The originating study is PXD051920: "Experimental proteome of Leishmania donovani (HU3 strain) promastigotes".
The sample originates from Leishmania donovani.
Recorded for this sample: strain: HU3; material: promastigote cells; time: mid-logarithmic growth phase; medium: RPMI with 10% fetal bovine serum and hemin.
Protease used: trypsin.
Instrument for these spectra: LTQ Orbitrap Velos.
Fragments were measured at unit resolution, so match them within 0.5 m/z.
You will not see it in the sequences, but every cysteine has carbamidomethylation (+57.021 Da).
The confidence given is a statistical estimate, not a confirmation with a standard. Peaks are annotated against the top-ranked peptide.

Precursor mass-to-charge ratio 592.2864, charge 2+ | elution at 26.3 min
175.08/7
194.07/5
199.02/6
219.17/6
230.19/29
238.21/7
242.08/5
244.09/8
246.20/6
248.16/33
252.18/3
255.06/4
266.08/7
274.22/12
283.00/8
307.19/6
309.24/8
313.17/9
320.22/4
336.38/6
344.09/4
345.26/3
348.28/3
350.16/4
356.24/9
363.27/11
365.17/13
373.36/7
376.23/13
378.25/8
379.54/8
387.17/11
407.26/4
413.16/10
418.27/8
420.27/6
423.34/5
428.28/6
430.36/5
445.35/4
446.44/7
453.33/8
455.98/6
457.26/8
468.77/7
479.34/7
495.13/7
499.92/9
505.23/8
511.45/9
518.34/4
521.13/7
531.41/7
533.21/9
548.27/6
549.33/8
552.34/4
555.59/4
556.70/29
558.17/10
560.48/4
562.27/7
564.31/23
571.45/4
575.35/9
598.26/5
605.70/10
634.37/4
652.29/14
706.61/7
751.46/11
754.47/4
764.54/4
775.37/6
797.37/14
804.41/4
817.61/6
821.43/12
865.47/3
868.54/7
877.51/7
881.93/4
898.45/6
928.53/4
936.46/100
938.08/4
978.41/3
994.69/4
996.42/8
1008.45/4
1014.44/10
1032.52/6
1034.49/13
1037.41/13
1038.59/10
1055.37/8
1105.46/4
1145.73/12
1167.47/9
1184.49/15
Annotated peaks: {"936.46": "b8", "248.16": "y2", "230.19": "y2-H2O", "797.37": "y7", "1037.41": "b9", "821.43": "b7", "387.17": "b3", "363.27": "y3", "1038.59": "b9 13C", "244.09": "a2", "255.06": "b2-NH3", "804.41": "b7-NH3"}
Best hit: DRDTVYADTK [fairly confident]
Modified residues: none
Molecular formula: C49H78N14O20
Monoisotopic mass: 1182.5517 Da
Protein: adenylate kinase (CGC20_9500, A0A3S5H5D7)
Location: 187-196
Taxon: Leishmania donovani
Neutral mass: 1182.558 Da
Residues the ladder does not order: D1-D3, T4-A7